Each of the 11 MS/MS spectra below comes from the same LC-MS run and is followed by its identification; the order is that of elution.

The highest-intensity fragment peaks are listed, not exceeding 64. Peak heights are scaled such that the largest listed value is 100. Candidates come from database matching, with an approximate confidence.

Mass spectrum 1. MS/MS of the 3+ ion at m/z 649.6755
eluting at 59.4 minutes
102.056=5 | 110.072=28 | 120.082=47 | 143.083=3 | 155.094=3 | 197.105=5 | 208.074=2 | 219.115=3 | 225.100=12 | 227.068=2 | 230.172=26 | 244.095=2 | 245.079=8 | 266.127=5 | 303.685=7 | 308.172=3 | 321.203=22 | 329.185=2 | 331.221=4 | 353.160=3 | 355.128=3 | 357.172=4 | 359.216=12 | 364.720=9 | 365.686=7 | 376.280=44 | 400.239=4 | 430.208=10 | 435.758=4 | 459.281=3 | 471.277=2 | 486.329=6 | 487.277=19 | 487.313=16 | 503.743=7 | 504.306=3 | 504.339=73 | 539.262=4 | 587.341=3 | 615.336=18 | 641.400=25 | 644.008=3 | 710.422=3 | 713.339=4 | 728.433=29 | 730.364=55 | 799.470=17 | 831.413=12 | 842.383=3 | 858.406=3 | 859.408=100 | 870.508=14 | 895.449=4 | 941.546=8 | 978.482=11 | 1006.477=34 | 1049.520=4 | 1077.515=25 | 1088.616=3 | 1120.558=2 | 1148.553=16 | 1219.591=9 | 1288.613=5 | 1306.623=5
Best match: (+229.16)-EQQDEFAAASHQK(+229.16)
Assignment confidence: 99%
Alternatives: nothing close
Mods: a TMT 6/10/11-plex tag on the N-terminus and a TMT 6/10/11-plex tag on K13; Elemental formula: C78[13C]8H133N21[15N]2O28; Intensity explained: 92%; Taxon: Desulfitobacterium hafniense
Peaks accounted for: {"y1": 376.280, "y2": 504.339, "y3": 641.400, "y3^2": 321.203, "y4": 728.433, "y4^2": 364.720, "y5": 799.470, "y5^2": 400.239, "y6": 870.508, "y6^2": 435.758, "y7": 941.546, "y7^2": 471.277, "y8": 1088.616, "b1": 359.216, "b2": 487.277, "b3": 615.336, "b4": 730.364, "b5": 859.408, "b6": 1006.477, "b7": 1077.515, "b8": 1148.553, "b9": 1219.591, "b10": 1306.623, "y2-18": 486.329, "y2-17": 487.313, "y4-18": 710.422, "b4-17": 713.339, "b5-17": 842.383, "b10-18": 1288.613, "a1": 331.221, "a2": 459.281, "a3": 587.341, "a5": 831.413, "a6": 978.482, "a7": 1049.520, "a8": 1120.558, "parent-17^3": 644.008, "internal AA": 143.083, "internal SH-28": 197.105, "internal FA": 219.115, "internal SH": 225.100, "internal DE-18": 227.068, "internal QD": 244.095, "internal DE": 245.079, "internal HQ": 266.127, "internal SHQ": 353.160, "immonium E": 102.056, "immonium H": 110.072, "immonium F": 120.082, "whole tag": 230.172}

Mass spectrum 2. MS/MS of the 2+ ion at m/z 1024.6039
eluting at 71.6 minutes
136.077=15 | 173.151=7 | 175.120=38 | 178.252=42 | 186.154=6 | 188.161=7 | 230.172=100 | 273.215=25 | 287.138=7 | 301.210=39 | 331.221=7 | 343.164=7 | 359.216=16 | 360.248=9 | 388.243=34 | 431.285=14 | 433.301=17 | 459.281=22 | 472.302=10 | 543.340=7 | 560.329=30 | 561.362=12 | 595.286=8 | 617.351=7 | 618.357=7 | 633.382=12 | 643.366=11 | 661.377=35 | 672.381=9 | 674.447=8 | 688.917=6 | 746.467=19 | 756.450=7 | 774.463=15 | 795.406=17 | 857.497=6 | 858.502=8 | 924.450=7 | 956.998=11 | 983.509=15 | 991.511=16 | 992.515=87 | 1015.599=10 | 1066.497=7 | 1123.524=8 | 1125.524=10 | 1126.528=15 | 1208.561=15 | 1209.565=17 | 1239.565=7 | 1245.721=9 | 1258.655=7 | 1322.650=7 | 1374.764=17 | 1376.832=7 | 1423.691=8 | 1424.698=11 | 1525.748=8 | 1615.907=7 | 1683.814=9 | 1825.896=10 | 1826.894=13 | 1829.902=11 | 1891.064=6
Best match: (+229.16)-ELAESK(+229.16)EEIQGK(+229.16)
Assignment confidence: 90%
Alternatives: nothing close
Mods: a TMT 6/10/11-plex tag on the N-terminus, a TMT 6/10/11-plex tag on K6 and a TMT 6/10/11-plex tag on K12; Elemental formula: C81[13C]12H157N18[15N]3O29; Intensity explained: 24%; Taxon: Desulfitobacterium hafniense
Peaks accounted for: {"y2": 433.301, "y3": 561.362, "y4": 674.447, "y8": 1376.832, "y8^2": 688.917, "b1": 359.216, "b2": 472.302, "b3": 543.340, "b4": 672.381, "b7": 1245.721, "b8": 1374.764, "b10": 1615.907, "a1": 331.221, "parent-18^2": 1015.599, "whole tag": 230.172}

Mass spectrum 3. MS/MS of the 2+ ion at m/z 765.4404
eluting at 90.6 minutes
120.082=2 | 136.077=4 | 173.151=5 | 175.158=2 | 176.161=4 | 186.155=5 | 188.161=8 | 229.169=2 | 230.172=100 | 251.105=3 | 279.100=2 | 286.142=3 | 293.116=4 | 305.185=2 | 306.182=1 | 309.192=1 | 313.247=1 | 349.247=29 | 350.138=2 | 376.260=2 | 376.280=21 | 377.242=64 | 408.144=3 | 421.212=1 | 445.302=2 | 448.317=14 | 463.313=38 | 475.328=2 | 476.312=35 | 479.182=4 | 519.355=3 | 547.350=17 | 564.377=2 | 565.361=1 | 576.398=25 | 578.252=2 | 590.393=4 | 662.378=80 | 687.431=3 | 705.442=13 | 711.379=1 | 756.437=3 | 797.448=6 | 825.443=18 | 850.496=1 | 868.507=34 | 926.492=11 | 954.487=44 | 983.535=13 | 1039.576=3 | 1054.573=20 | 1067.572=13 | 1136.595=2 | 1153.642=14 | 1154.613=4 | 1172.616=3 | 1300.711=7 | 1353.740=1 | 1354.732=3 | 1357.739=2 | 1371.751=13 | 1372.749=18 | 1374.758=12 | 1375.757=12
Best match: (+229.16)-FVADYEISK(+229.16)
Assignment confidence: 99%
Alternatives: nothing close
Mods: a TMT 6/10/11-plex tag on the N-terminus and a TMT 6/10/11-plex tag on K9; Elemental formula: C66[13C]8H114N12[15N]2O20; Intensity explained: 85%; Taxon: Desulfitobacterium hafniense
Peaks accounted for: {"y1": 376.280, "y2": 463.313, "y3": 576.398, "y4": 705.442, "y5": 868.507, "y6": 983.535, "y7": 1054.573, "y8": 1153.642, "b1": 377.242, "b2": 476.312, "b3": 547.350, "b4": 662.378, "b5": 825.443, "b6": 954.487, "b7": 1067.572, "b8": 1154.613, "y2-18": 445.302, "y4-18": 687.431, "y5-18": 850.496, "b8-18": 1136.595, "a1": 349.247, "a2": 448.317, "a3": 519.355, "a5": 797.448, "a6": 926.492, "a7": 1039.576, "parent-18^2": 756.437, "internal DY-28": 251.105, "internal DY": 279.100, "internal VAD": 286.142, "internal YE": 293.116, "internal ADY": 350.138, "internal DYE": 408.144, "internal ADYE": 479.182, "immonium F": 120.082, "immonium Y": 136.077, "whole tag": 230.172}

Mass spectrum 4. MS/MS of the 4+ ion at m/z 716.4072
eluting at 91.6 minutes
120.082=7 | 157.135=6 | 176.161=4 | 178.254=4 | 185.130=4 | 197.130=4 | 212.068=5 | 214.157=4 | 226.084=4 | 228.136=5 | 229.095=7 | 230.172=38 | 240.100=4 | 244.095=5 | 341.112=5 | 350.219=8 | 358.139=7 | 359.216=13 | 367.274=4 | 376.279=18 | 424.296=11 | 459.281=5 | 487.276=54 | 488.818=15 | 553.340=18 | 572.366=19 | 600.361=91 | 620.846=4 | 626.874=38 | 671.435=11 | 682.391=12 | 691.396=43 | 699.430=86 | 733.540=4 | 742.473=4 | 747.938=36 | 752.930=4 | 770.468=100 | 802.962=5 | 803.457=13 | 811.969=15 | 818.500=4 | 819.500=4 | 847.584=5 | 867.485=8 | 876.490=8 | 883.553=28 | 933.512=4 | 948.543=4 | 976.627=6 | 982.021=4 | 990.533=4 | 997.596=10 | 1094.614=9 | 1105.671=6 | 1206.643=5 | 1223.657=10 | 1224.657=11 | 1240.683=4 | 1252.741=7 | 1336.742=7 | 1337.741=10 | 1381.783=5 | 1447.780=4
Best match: (+229.16)-EQLVALNNEQLEFEENK(+229.16)K(+229.16)
Assignment confidence: 99%
Alternatives: nothing close
Mods: a TMT 6/10/11-plex tag on the N-terminus, a TMT 6/10/11-plex tag on K17 and a TMT 6/10/11-plex tag on K18; Elemental formula: C118[13C]12H211N28[15N]3O40; Intensity explained: 90%; Taxon: Desulfitobacterium hafniense
Peaks accounted for: {"y1": 376.279, "y2": 733.540, "y2^2": 367.274, "y3": 847.584, "y3^2": 424.296, "y4": 976.627, "y4^2": 488.818, "y5": 1105.671, "y5^2": 553.340, "y6": 1252.741, "y6^2": 626.874, "y7": 1381.783, "y7^2": 691.396, "y8^2": 747.938, "y9^2": 811.969, "y10^2": 876.490, "y11^2": 933.512, "y12^2": 990.533, "b1": 359.216, "b2": 487.276, "b3": 600.361, "b4": 699.430, "b5": 770.468, "b6": 883.553, "b7": 997.596, "b9": 1240.683, "y9-18^2": 802.962, "y9-17^2": 803.457, "y10-18^2": 867.485, "y12-17^2": 982.021, "b8-17": 1094.614, "b9-17": 1223.657, "a2": 459.281, "a3": 572.366, "a4": 671.435, "a5": 742.473, "internal AL-28": 157.135, "internal AL": 185.130, "internal NE-18": 226.084, "internal LN": 228.136, "internal NN": 229.095, "internal NE": 244.095, "internal NNE": 358.139, "immonium F": 120.082, "whole tag": 230.172, "b9-17 M+1": 1224.657}

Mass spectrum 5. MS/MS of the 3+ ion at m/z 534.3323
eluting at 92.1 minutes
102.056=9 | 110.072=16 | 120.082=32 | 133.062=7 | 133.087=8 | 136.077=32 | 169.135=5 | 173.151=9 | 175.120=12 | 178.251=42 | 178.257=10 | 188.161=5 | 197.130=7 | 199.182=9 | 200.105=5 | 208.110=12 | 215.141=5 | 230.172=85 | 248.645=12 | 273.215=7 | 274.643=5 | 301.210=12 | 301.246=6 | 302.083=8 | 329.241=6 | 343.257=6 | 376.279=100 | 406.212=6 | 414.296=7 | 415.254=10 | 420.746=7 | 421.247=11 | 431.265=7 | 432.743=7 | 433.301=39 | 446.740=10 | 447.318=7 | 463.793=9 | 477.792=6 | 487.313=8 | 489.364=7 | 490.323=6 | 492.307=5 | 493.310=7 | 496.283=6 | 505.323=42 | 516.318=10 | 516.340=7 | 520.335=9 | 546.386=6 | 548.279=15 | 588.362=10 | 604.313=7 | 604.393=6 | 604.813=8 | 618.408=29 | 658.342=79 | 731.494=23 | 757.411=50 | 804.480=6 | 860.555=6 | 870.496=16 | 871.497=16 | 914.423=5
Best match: (+229.16)-NAGADVIILEK(+229.16)
Assignment confidence: 99%
Alternatives: nothing close
Mods: a TMT 6/10/11-plex tag on the N-terminus and a TMT 6/10/11-plex tag on K11; Elemental formula: C66[13C]8H127N15[15N]2O21; Intensity explained: 48%; Taxon: Desulfitobacterium hafniense
Peaks accounted for: {"y1": 376.279, "y2": 505.323, "y3": 618.408, "y4": 731.494, "b2": 415.254, "b5": 658.342, "b6": 757.411, "b7": 870.496, "y2-18": 487.313, "internal AGA": 200.105, "immonium E": 102.056, "whole tag": 230.172, "b7 M+1": 871.497}

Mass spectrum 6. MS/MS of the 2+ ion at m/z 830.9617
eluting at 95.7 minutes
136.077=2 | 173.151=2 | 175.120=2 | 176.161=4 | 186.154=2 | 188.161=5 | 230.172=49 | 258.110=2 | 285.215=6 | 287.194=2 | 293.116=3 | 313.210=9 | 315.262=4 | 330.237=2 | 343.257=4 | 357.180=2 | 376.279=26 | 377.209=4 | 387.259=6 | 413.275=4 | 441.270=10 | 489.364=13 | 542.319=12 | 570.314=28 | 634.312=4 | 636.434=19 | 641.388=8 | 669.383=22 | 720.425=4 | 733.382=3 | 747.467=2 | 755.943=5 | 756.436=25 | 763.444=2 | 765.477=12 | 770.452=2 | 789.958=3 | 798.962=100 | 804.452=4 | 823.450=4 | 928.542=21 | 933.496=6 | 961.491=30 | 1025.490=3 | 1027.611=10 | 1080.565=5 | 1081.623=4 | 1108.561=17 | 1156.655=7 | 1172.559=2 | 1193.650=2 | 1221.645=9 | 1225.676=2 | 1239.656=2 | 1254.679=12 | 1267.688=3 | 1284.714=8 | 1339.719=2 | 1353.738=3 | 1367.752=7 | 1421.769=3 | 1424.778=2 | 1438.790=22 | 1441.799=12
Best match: (+229.16)-M(+15.99)QEVYEFLK(+229.16)
Assignment confidence: 99%
Alternatives: nothing close
Mods: a TMT 6/10/11-plex tag on the N-terminus, oxidation on M1 and a TMT 6/10/11-plex tag on K9; Elemental formula: C71[13C]8H123N13[15N]2O21S; Intensity explained: 66%; Taxon: Desulfitobacterium hafniense
Peaks accounted for: {"y1": 376.279, "y2": 489.364, "y3": 636.434, "y4": 765.477, "y5": 928.542, "y6": 1027.611, "y7": 1156.655, "y8": 1284.714, "b1": 377.209, "b3": 634.312, "b4": 733.382, "b6": 1025.490, "b7": 1172.559, "y4-18": 747.467, "y7-17^2": 570.314, "y8-17": 1267.688, "b2-64": 441.270, "b4-64": 669.383, "b6-64": 961.491, "b7-64": 1108.561, "b8-64": 1221.645, "parent-64^2": 798.962, "internal QEV": 357.180, "immonium Y": 136.077, "whole tag": 230.172}

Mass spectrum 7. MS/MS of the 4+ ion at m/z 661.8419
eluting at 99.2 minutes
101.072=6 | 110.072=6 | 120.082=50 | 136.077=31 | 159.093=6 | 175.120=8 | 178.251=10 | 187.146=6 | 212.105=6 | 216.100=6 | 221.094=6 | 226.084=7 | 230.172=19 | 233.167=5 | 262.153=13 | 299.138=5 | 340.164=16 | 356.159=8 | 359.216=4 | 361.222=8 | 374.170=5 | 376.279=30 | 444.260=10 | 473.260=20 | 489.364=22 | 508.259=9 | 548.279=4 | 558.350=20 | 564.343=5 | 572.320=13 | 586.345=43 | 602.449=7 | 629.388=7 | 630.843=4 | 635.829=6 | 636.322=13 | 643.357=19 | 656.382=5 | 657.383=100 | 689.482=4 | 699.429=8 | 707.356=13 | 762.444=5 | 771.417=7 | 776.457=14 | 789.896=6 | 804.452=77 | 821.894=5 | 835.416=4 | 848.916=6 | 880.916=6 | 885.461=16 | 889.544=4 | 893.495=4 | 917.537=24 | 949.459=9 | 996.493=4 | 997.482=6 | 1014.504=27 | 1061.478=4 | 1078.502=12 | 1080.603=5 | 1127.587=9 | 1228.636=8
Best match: (+229.16)-EGGIAFIYGSQTIENQAQM(+15.99)VSR
Assignment confidence: 99%
Alternatives: nothing close
Mods: a TMT 6/10/11-plex tag on the N-terminus and oxidation on M19; Elemental formula: C111[13C]4H183N30[15N]O38S; Intensity explained: 75%; Taxon: Desulfitobacterium hafniense
Peaks accounted for: {"y1": 175.120, "y2": 262.153, "y3": 361.222, "y4": 508.259, "y5": 636.322, "y6": 707.356, "y7": 835.416, "y8": 949.459, "y9": 1078.502, "b1": 359.216, "b3": 473.260, "b4": 586.345, "b5": 657.383, "b6": 804.452, "b7": 917.537, "b8": 1080.603, "y4-64": 444.260, "y5-64": 572.320, "y6-64": 643.357, "y7-64": 771.417, "y8-64": 885.461, "y9-64": 1014.504, "y9-17": 1061.478, "y10-64": 1127.587, "y11-64": 1228.636, "a4": 558.350, "a5": 629.388, "a6": 776.457, "a7": 889.544, "internal SQ": 216.100, "internal YG": 221.094, "internal GSQT": 374.170, "immonium Q": 101.072, "immonium F": 120.082, "immonium Y": 136.077, "whole tag": 230.172}

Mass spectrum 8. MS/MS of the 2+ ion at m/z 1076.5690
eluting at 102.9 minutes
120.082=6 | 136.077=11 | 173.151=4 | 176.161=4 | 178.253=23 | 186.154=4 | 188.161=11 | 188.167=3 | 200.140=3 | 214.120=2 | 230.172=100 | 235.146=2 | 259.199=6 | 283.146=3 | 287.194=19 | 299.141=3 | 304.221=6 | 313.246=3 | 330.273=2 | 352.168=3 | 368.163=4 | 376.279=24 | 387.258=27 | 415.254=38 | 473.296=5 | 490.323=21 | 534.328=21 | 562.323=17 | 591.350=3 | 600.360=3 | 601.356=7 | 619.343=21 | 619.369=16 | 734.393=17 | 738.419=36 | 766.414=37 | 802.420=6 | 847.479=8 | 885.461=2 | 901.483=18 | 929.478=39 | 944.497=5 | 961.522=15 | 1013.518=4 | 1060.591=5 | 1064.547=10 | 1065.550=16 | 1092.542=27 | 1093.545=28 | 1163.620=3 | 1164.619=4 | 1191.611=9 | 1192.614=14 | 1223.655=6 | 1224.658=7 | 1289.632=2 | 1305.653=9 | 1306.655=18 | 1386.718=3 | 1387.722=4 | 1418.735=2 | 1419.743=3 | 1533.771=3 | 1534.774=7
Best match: (+229.16)-GQFGFYYVNIDENK(+229.16)
Assignment confidence: 99%
Alternatives: nothing close
Mods: a TMT 6/10/11-plex tag on the N-terminus and a TMT 6/10/11-plex tag on K14; Elemental formula: C95[13C]8H148N20[15N]2O28; Intensity explained: 82%; Taxon: Desulfitobacterium hafniense
Peaks accounted for: {"y1": 376.279, "y2": 490.323, "y3": 619.369, "y4": 734.393, "y5": 847.479, "y6": 961.522, "y7": 1060.591, "y8": 1223.655, "y9": 1386.718, "b1": 287.194, "b2": 415.254, "b3": 562.323, "b4": 619.343, "b5": 766.414, "b6": 929.478, "b7": 1092.542, "b8": 1191.611, "b9": 1305.653, "b10": 1418.735, "b11": 1533.771, "y2-17": 473.296, "y3-18": 601.356, "y6-17": 944.497, "a1": 259.199, "a2": 387.258, "a3": 534.328, "a4": 591.350, "a5": 738.419, "a6": 901.483, "a7": 1064.547, "a8": 1163.620, "internal VN": 214.120, "internal FGF": 352.168, "internal GFY": 368.163, "immonium F": 120.082, "immonium Y": 136.077, "whole tag": 230.172, "b7 M+1": 1093.545, "a8 M+1": 1164.619, "y8 M+1": 1224.658, "y9 M+1": 1387.722, "b10 M+1": 1419.743}

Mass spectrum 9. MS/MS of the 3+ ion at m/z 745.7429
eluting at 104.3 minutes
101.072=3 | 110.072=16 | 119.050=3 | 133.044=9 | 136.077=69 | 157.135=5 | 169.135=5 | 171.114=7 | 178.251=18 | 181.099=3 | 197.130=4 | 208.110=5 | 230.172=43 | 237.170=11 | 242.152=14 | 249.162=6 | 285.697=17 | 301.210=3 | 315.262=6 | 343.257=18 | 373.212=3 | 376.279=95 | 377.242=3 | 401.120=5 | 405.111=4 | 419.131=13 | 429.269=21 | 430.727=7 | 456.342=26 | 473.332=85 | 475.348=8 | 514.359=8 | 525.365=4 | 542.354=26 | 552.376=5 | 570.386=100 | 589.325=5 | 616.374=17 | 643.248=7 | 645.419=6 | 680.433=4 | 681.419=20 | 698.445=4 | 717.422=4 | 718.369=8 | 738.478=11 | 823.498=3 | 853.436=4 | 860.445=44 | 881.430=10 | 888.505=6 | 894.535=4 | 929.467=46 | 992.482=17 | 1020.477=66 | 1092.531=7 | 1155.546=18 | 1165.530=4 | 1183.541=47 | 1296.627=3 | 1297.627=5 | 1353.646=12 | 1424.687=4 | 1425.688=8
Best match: (+229.16)-ILC(+57.02)EDC(+57.02)YIGALQPPK(+229.16)
Assignment confidence: 99%
Alternatives: nothing close
Mods: a TMT 6/10/11-plex tag on the N-terminus, carbamidomethylation on C3, carbamidomethylation on C6 and a TMT 6/10/11-plex tag on K15; Elemental formula: C94[13C]8H165N21[15N]2O28S2; Intensity explained: 74%; Taxon: Desulfitobacterium hafniense
Peaks accounted for: {"y1": 376.279, "y2": 473.332, "y2^2": 237.170, "y3": 570.386, "y3^2": 285.697, "y4": 698.445, "b1": 343.257, "b2": 456.342, "b3": 616.374, "b5": 860.445, "b6": 1020.477, "b7": 1183.541, "b8": 1296.627, "b9": 1353.646, "b10": 1424.687, "y3-18": 552.376, "y4-18": 680.433, "y4-17": 681.419, "y13-18^2": 881.430, "b7-18": 1165.530, "a1": 315.262, "a6": 992.482, "a7": 1155.546, "internal IG": 171.114, "internal LQ": 242.152, "internal C(+57.02)ED": 405.111, "immonium Q": 101.072, "immonium C(cam)": 133.044, "immonium Y": 136.077, "whole tag": 230.172, "b8 M+1": 1297.627, "b10 M+1": 1425.688}

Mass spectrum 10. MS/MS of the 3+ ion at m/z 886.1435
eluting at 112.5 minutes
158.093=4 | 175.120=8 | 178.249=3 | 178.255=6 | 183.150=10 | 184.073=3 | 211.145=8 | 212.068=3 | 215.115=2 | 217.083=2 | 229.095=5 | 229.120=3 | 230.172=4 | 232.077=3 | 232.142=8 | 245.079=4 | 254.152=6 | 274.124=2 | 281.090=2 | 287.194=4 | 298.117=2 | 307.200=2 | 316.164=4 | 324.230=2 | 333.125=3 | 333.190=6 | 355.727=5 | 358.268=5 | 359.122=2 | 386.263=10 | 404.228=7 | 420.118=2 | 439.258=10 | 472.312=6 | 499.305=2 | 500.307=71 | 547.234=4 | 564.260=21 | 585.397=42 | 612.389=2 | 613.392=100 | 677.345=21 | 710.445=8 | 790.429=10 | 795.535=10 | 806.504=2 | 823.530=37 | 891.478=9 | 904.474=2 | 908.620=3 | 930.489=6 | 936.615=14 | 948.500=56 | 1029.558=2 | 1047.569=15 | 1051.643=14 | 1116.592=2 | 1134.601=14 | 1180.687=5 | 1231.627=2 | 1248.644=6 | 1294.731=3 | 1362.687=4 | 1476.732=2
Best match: (+229.16)-GVNIPILDENNNSVGTIIC(+57.02)ATGR
Assignment confidence: 99%
Alternatives: nothing close
Mods: a TMT 6/10/11-plex tag on the N-terminus and carbamidomethylation on C19; Elemental formula: C109[13C]4H191N32[15N]O38S; Intensity explained: 94%; Taxon: Desulfitobacterium hafniense
Peaks accounted for: {"y1": 175.120, "y2": 232.142, "y3": 333.190, "y4": 404.228, "y5": 564.260, "y6": 677.345, "y7": 790.429, "y8": 891.478, "y9": 948.500, "y10": 1047.569, "y11": 1134.601, "y12": 1248.644, "y13": 1362.687, "y14": 1476.732, "b1": 287.194, "b2": 386.263, "b3": 500.307, "b4": 613.392, "b5": 710.445, "b6": 823.530, "b7": 936.615, "b8": 1051.643, "b9": 1180.687, "b10": 1294.731, "y1-17": 158.093, "y2-17": 215.115, "y3-17": 316.164, "y5-17": 547.234, "y5-17^2": 274.124, "y9-18": 930.489, "y10-18": 1029.558, "y11-18": 1116.592, "y12-17": 1231.627, "b6-17": 806.504, "a2": 358.268, "a3": 472.312, "a4": 585.397, "a6": 795.535, "a7": 908.620, "internal IP-28": 183.150, "internal IP": 211.145, "internal DE-28": 217.083, "internal NN": 229.095, "internal LD": 229.120, "internal C(+57.02)A": 232.077, "internal DE": 245.079, "internal IPI": 324.230, "internal C(+57.02)AT": 333.125, "internal DEN": 359.122, "internal PILD": 439.258, "whole tag": 230.172}

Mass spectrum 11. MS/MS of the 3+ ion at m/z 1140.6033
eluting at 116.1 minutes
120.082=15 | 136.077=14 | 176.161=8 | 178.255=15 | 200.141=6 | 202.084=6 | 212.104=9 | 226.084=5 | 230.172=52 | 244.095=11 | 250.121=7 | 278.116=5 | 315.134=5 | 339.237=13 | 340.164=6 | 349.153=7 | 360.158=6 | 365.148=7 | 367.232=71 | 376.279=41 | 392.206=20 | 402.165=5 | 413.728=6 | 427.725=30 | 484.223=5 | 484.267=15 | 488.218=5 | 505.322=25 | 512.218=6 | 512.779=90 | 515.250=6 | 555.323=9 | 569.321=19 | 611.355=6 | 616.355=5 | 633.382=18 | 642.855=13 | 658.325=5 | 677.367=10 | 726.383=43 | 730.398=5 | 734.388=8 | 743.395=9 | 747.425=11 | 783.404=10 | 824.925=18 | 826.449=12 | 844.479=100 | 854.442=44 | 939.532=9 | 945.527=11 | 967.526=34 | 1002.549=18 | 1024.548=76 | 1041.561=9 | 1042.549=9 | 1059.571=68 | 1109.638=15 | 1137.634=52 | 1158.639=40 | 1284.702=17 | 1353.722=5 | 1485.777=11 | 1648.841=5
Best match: (+229.16)-HPFDGALGIFSNYVSAENIVGGTPNQEK(+229.16)
Assignment confidence: 99%
Alternatives: nothing close
Mods: a TMT 6/10/11-plex tag on the N-terminus and a TMT 6/10/11-plex tag on K28; Elemental formula: C148[13C]8H237N37[15N]2O47; Intensity explained: 95%; Taxon: Desulfitobacterium hafniense
Peaks accounted for: {"y1": 376.279, "y2": 505.322, "y3": 633.382, "y4": 747.425, "y5": 844.479, "y6": 945.527, "y7": 1002.549, "y8": 1059.571, "y9": 1158.639, "b1": 367.232, "b3": 611.355, "b4": 726.383, "b5": 783.404, "b5^2": 392.206, "b6": 854.442, "b6^2": 427.725, "b7": 967.526, "b7^2": 484.267, "b8": 1024.548, "b8^2": 512.779, "b9": 1137.634, "b9^2": 569.321, "b10": 1284.702, "b10^2": 642.855, "b12": 1485.777, "b12^2": 743.395, "b13": 1648.841, "b13^2": 824.925, "y3-17": 616.355, "y4-17": 730.398, "y8-18": 1041.561, "y8-17": 1042.549, "b11-18": 1353.722, "b11-18^2": 677.367, "b12-18^2": 734.388, "a1": 339.237, "a6": 826.449, "a7": 939.532, "a9": 1109.638, "internal SN": 202.084, "internal PN": 212.104, "internal EN-18": 226.084, "internal EN": 244.095, "internal NY-28": 250.121, "internal NY": 278.116, "internal AEN": 315.134, "internal PNQ": 340.164, "internal FSN": 349.153, "internal PFD": 360.158, "internal SNY": 365.148, "internal SAEN": 402.165, "internal PFDGA": 488.218, "internal FSNY": 512.218, "immonium F": 120.082, "immonium Y": 136.077, "whole tag": 230.172}

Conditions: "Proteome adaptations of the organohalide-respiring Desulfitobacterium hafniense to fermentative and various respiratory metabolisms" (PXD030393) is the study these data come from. The sample was prepared from Desulfitobacterium hafniense DCB-2. Conditions of this sample: strain: DCB-2; material: cells; extract: OFF-Gel peptide fraction; fraction: 02. enzyme=trypsin. The spectra come from Orbitrap Fusion Lumos, and fragmentation was by HCD.